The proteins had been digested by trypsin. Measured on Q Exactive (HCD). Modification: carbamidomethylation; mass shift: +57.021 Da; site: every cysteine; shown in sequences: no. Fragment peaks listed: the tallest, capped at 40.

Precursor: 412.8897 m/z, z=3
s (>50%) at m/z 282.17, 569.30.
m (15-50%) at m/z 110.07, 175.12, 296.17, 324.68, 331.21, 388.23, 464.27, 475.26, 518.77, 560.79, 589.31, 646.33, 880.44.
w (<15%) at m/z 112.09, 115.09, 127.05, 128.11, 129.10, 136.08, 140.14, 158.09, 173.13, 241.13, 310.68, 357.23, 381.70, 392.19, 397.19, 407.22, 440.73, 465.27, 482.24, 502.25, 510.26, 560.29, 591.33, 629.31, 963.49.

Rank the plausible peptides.
VTRPHGNSGGVR [near certain, 99%]

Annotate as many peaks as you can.
| m/z | ion |
|---|---|
| 110.07 | immonium H |
| 112.09 | immonium R-17 |
| 158.09 | y1-17 |
| 173.13 | a2 |
| 175.12 | y1 |
| 296.17 | b5^2+ |
| 324.68 | b6^2+ |
| 331.21 | y3 |
| 357.23 | b3 |
| 381.70 | b7^2+ |
| 388.23 | y4 |
| 392.19 | y8^2+ |
| 407.22 | precursor-17^3+ |
| 440.73 | y9^2+ |
| 475.26 | y5 |
| 482.24 | b10^2+ |
| 510.26 | y10-17^2+ |
| 518.77 | y10^2+ |
| 560.29 | y11-18^2+ |
| 560.79 | y11-17^2+ |
| 569.30 | y11^2+ |
| 589.31 | y6 |
| 591.33 | b5 |
| 629.31 | y7-17 |
| 646.33 | y7 |
| 880.44 | y9 |
| 963.49 | b10 |

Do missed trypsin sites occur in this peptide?
Zero missed sites.